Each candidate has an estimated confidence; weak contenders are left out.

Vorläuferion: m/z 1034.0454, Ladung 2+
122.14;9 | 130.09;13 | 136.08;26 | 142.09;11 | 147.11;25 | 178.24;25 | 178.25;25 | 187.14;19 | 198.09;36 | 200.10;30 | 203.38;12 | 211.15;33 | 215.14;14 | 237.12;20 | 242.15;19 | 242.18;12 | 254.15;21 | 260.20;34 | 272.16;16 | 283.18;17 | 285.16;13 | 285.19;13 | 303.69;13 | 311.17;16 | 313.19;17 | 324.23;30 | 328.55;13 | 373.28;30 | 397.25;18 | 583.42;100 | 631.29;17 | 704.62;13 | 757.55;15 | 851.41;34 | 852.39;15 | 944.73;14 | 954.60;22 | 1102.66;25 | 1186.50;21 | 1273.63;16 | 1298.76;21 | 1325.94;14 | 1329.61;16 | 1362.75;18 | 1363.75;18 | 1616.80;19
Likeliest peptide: AAGLTYQNM[Oxidation]FEELPIIIK, 0.90
Modified residues: oxidation on M9
Formula: C95H151N21O28S
Backbone bonds with an ion: 8 of 17
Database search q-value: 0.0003
From protein: Eukaryotic translation initiation factor 3 subunit H (eif-3.H, O01974)
Residues: 182-199
Organism: Caenorhabditis elegans
Measured neutral mass: 2066.076 Da
Labelled peaks: y1-17 = 130.09, immonium Y = 136.08, y1 = 147.11, b3 = 200.10, AGL internal = 242.15, GLT-18 internal = 254.15, y2 = 260.20, GLT internal = 272.16, a4 = 285.19, b4 = 313.19, LPI internal = 324.23, y3 = 373.28, y5 = 583.42, y8 = 954.60, y11 = 1362.75, y11 13C = 1363.75

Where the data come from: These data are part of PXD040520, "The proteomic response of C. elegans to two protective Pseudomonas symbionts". Source species: Caenorhabditis elegans. Experimental condition: material: whole body; genotype: wild type; treatment: Pseudomonas lurida MYb11; time: 12 h post L4 (young adult); medium: peptone-free medium plates. The protease here was trypsin. Measured on Orbitrap Fusion Lumos (HCD).